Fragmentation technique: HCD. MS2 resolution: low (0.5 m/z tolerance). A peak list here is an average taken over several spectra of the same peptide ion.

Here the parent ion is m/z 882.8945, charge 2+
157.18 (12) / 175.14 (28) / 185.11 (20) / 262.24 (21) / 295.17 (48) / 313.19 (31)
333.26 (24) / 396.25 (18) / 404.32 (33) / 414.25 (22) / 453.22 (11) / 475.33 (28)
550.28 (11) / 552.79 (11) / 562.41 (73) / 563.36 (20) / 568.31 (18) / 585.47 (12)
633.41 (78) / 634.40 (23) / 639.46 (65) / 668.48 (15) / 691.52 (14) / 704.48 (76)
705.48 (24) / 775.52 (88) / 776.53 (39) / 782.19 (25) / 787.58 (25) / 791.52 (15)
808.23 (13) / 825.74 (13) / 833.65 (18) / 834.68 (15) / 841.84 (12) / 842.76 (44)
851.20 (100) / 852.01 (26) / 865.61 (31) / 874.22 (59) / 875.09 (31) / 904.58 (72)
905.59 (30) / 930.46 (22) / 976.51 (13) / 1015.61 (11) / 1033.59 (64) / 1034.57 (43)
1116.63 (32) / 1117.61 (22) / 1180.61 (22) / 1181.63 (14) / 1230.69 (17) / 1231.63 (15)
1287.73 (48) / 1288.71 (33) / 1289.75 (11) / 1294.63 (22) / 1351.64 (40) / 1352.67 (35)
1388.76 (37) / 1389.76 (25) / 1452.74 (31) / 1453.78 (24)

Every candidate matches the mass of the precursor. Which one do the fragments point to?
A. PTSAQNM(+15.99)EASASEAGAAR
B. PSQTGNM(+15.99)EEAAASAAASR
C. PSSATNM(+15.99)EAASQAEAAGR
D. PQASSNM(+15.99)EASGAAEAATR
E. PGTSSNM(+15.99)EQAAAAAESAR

Option B. Matched ions (b and y): 5 for A, 21 for B, 6 for C, 10 for D and 5 for E.

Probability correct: 0.99
Assigned peaks: a2 or y1-H2O = 157.18, y1 = 175.14, b2 = 185.11, y2 = 262.24, b3-H2O = 295.17, b3 = 313.19, y3 = 333.26, b4-H2O = 396.25, y4 = 404.32, b4 = 414.25, b5-H2O = 453.22, y5 = 475.33, y6 = 562.41, y6 M+1 = 563.36, b6-NH3 = 568.31, b6 = 585.47, y7 = 633.41, y7 M+1 = 634.40, y8 = 704.48, y8 M+1 = 705.48, y9 = 775.52, y9 M+1 = 776.53, parent-H2O^2 = 874.22, y10 = 904.58, y10 M+1 = 905.59, y11-H2O = 1015.61, y11 = 1033.59, y11 M+1 = 1034.57, y12 = 1180.61, y12 M+1 = 1181.63, y13 = 1294.63, y14 = 1351.64, y14 M+1 = 1352.67, y15 = 1452.74, y15 M+1 = 1453.78